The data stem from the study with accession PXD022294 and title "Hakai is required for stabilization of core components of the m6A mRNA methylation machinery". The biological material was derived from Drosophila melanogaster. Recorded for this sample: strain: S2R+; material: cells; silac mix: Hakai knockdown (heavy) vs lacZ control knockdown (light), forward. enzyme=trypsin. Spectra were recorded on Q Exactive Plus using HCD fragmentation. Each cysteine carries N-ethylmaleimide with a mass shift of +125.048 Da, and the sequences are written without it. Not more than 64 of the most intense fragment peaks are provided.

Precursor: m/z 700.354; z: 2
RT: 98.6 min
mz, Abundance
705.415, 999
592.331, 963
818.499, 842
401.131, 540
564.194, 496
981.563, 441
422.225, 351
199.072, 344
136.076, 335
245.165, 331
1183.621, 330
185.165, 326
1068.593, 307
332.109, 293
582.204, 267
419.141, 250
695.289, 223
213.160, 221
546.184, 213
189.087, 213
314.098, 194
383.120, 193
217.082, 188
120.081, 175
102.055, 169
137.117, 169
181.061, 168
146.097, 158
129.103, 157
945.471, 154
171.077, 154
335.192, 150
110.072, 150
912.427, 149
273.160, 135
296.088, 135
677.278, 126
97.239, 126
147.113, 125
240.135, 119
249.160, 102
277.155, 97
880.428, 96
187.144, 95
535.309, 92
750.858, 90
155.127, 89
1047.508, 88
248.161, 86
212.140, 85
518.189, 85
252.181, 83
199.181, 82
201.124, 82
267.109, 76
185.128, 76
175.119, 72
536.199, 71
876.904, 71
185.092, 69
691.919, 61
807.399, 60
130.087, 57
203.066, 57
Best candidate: (ac)-SSDSYILGLSSTK
Est. probability: 85%
Lower-ranked matches: anything else - 15%
Mods: acetylation on the N-terminus
Monoisotopic mass: 1398.6878 Da
Matched intensity: 67%
Bond coverage: 11 of 12
Observed mass: 1398.693 Da
Labelled peaks: 102.055 a1 | 129.103 y1-H2O | 130.087 y1-NH3 | 136.076 immonium Y | 147.113 y1 | 189.087 a2 | 199.072 b2-H2O | 201.124 LS internal | 203.066 SD internal | 217.082 b2 | 248.161 y2 | 249.160 YI-CO internal | 277.155 YI internal | 314.098 b3-H2O | 332.109 b3 | 335.192 y3 | 401.131 b4-H2O | 419.141 b4 | 422.225 y4 | 535.309 y5 | 564.194 b5-H2O | 582.204 b5 | 592.331 y6 | 677.278 b6-H2O | 695.289 b6 | 705.415 y7 | 818.499 y8 | 981.563 y9 | 1047.508 b10-H2O | 1068.593 y10 | 1183.621 y11